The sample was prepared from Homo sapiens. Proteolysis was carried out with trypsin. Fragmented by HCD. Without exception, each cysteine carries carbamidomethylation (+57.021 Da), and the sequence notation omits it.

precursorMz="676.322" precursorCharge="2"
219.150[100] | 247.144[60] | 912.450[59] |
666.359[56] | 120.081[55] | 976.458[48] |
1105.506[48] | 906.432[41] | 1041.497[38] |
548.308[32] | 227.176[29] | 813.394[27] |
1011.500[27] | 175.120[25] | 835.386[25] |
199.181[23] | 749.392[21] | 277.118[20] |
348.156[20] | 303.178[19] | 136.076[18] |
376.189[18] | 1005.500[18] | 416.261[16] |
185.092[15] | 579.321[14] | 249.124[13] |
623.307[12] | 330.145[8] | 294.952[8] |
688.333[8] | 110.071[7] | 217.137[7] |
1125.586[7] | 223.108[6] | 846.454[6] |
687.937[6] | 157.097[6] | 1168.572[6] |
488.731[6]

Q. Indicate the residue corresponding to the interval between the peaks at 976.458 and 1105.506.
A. Spacing 129.048 -> glutamate (E), residue mass 129.043.

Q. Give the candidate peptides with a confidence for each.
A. VFEYM[Oxidation]SYLQR 99%

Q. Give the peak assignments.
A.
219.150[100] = a2 | 247.144[60] = b2 | 912.450[59] = ? |
666.359[56] = y5 | 120.081[55] = imm(F) | 976.458[48] = y7 |
1105.506[48] = y8 | 906.432[41] = ? | 1041.497[38] = y8-CH4SO |
548.308[32] = ? | 227.176[29] = ? | 813.394[27] = y6 |
1011.500[27] = ? | 175.120[25] = y1 | 835.386[25] = ? |
199.181[23] = ? | 749.392[21] = y6-CH4SO | 277.118[20] = int(FE) |
348.156[20] = ? | 303.178[19] = y2 | 136.076[18] = imm(Y) |
376.189[18] = b3 | 1005.500[18] = ? | 416.261[16] = y3 |
185.092[15] = ? | 579.321[14] = y4 | 249.124[13] = int(FE-CO) |
623.307[12] = ? | 330.145[8] = ? | 294.952[8] = ? |
688.333[8] = ? | 110.071[7] = ? | 217.137[7] = ? |
1125.586[7] = ? | 223.108[6] = ? | 846.454[6] = ? |
687.937[6] = ? | 157.097[6] = ? | 1168.572[6] = ? |
488.731[6] = y7++

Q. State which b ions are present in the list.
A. b2 and b3.

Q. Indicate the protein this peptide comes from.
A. Zinc finger protein 581 (ZNF581, Q9P0T4), residues 95 to 104.